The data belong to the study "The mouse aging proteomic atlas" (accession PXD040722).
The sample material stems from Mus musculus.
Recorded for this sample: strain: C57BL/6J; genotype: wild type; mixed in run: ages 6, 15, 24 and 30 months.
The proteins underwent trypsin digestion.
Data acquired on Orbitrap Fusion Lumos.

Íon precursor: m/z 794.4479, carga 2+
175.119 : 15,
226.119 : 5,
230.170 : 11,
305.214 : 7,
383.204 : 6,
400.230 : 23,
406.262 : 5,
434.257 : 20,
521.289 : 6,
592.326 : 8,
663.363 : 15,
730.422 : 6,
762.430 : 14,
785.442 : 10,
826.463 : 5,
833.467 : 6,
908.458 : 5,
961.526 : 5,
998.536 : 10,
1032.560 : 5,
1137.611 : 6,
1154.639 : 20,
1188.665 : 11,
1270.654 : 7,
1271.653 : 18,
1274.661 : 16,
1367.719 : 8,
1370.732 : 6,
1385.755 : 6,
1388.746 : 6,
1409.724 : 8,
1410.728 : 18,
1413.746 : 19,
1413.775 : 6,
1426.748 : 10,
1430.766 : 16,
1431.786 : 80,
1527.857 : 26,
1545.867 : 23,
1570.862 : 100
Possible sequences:
- (tmtpro)-ESAAVAQARPQR (prob. 99%)
Error: -0.1 ppm
Explained intensity: 32%
Bond coverage: 10 of 11
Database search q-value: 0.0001
Protein: Isoform 5 of Dystonin (Dst, Q91ZU6-5)
Peak annotations:
  175.119 y1
  305.214 tag ion
  383.204 y3-NH3
  400.230 y3
  406.262 a1
  434.257 b1
  521.289 b2
  592.326 b3
  663.363 b4
  762.430 b5
  785.442 p-H2O^2
  826.463 y7
  833.467 b6
  961.526 b7
  1032.560 b8
  1137.611 y11-NH3
  1154.639 y11
  1188.665 b9
  1413.775 b11